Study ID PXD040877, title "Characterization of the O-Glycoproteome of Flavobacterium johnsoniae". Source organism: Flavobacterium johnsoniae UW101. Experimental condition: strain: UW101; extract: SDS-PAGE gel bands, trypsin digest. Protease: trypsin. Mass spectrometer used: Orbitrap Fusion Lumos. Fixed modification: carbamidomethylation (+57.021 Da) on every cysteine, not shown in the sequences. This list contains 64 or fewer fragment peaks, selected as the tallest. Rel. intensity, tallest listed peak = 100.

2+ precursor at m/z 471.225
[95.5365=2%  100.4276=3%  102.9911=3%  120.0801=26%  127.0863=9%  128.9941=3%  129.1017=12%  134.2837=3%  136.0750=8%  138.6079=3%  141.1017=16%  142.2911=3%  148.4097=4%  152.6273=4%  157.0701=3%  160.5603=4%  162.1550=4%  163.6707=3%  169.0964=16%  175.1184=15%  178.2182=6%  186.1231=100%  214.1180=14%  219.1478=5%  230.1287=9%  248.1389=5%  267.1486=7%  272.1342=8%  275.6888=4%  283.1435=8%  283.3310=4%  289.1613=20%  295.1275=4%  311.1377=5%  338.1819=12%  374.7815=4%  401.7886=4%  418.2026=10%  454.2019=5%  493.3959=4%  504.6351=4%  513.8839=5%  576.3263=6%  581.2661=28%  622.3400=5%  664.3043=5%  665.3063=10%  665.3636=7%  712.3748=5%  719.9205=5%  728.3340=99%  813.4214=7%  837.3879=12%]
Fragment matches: 175.1184: y1+; 289.1613: y2+; 418.2026: y3+; 581.2661: y4+; 728.3340: y5+; 214.1180: b2+; 272.1342: y2-NH3+; 186.1231: a2+; 283.1435: int(FY-CO); 311.1377: int(FY); 120.0801: imm. F; 136.0750: imm. Y
Suggested sequence: NVFYENR - near certain, 99%
PTMs: none
Matched intensity: 59%
Cleavages seen: 5 of 6
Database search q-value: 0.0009
Organism: Flavobacterium johnsoniae
Neutral mass: 940.435 Da